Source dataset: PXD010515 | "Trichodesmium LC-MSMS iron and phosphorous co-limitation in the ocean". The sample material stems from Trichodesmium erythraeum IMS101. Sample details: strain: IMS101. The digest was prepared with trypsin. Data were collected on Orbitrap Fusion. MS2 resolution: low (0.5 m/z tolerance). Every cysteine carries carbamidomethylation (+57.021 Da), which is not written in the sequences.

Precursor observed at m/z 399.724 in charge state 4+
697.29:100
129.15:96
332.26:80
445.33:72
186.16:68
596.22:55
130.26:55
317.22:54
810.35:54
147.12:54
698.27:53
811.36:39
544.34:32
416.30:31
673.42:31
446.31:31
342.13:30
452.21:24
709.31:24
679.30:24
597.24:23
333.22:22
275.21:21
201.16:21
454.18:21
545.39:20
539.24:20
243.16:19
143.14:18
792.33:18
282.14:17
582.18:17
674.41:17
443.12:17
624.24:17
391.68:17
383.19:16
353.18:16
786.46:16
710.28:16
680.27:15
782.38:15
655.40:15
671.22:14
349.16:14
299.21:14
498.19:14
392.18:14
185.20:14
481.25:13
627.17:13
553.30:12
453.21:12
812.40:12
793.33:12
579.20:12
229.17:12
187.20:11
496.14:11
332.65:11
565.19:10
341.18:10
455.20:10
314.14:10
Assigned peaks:
y1: 147.12
y2: 275.21
y3: 332.26
y4: 445.33
y5: 544.34
y6: 673.42
y7: 786.46
b4: 383.19
b5: 454.18
b6: 582.18
b7: 697.29
b7(2+): 349.16
b8: 810.35
y1-H2O: 129.15
y6-H2O: 655.40
b6-NH3: 565.19
b7-H2O: 679.30
b8-H2O: 792.33
y6 isotope: 674.41
b7 isotope: 698.27
b8-H2O isotope: 793.33
Top hit: TGSHAQDILEVIGKK 0.99
Molecular formula: C69H118N20O23 | Share of listed intensity explained: 46% | Backbone bonds with an ion: 11 of 14 | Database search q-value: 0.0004 | From protein: thioredoxin-dependent peroxiredoxin (Tery_3959, Q10XN9) | Position in protein: 132-146 | Neutral mass: 1594.867 Da